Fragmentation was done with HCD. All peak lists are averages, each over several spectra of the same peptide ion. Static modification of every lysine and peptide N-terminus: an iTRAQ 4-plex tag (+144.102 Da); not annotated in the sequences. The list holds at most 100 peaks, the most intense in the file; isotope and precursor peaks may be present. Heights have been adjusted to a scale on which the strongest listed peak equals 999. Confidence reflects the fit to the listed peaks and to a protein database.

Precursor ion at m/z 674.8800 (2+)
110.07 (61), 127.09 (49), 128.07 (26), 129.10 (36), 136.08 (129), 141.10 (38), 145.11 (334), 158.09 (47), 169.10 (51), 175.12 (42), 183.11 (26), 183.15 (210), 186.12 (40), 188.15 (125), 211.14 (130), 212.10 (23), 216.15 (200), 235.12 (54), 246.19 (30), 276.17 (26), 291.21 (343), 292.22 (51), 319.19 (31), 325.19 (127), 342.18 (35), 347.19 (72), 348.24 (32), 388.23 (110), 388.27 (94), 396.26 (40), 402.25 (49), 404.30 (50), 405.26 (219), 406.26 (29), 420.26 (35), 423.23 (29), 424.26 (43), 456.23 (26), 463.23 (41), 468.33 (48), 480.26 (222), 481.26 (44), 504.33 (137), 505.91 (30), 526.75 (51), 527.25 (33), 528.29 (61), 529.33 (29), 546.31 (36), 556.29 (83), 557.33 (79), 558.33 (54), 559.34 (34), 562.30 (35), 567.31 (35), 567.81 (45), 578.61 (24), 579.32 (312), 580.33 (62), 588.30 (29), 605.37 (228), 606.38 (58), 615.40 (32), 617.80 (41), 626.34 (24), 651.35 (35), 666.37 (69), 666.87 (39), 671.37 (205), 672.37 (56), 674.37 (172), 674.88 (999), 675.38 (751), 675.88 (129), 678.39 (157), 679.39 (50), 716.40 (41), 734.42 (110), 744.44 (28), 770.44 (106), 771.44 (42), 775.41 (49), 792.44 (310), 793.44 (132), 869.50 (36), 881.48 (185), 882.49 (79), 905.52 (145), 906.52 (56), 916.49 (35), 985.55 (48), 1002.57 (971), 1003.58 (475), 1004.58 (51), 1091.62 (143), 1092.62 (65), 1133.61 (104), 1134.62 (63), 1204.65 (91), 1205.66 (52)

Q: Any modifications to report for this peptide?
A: No, none.

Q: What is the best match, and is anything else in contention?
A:
* AMPINVVGFTR [99%]

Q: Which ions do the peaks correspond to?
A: 175.12 is y1 | 276.17 is y2 | 423.23 is y3 | 480.26 is y4 | 579.32 is y5 | 678.39 is y6 | 792.44 is y7 | 905.52 is y8 | 1002.57 is y9 | 1133.61 is y10 | 567.31 is y10^2+ | 216.15 is b1 | 347.19 is b2 | 557.33 is b4 | 671.37 is b5 | 770.44 is b6 | 869.50 is b7 | 158.09 is y1-17 | 463.23 is y4-17 | 562.30 is y5-17 | 775.41 is y7-17 | 985.55 is y9-17 | 188.15 is a1 | 319.19 is a2 | 529.33 is a4 | 666.37 is parent-17^2+ | 674.88 is parent^2+ | 183.15 is internal PI-28 | 211.14 is internal PI | 325.19 is internal PIN | 342.18 is internal MPI | 424.26 is internal PINV | 456.23 is internal MPIN | 145.11 is tag ion | 481.26 is y4 isotope | 558.33 is b4 isotope | 559.34 is b4 2nd isotope | 567.81 is y10^2+ isotope | 580.33 is y5 isotope | 666.87 is parent-17^2+ isotope | 672.37 is b5 isotope | 675.38 is parent^2+ isotope | 675.88 is parent^2+ 2nd isotope | 679.39 is y6 isotope | 771.44 is b6 isotope | 793.44 is y7 isotope | 906.52 is y8 isotope | 1003.58 is y9 isotope | 1004.58 is y9 2nd isotope | 1134.62 is y10 isotope

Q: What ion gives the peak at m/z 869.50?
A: The ion at m/z 869.50 is b7, corresponding to the first 7 residues (AMPINVV), charge 1+.

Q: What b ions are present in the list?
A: b1, b2, b4, b5, b6 and b7.

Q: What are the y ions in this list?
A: y1, y2, y3, y4, y5, y6, y7, y8, y9 and y10.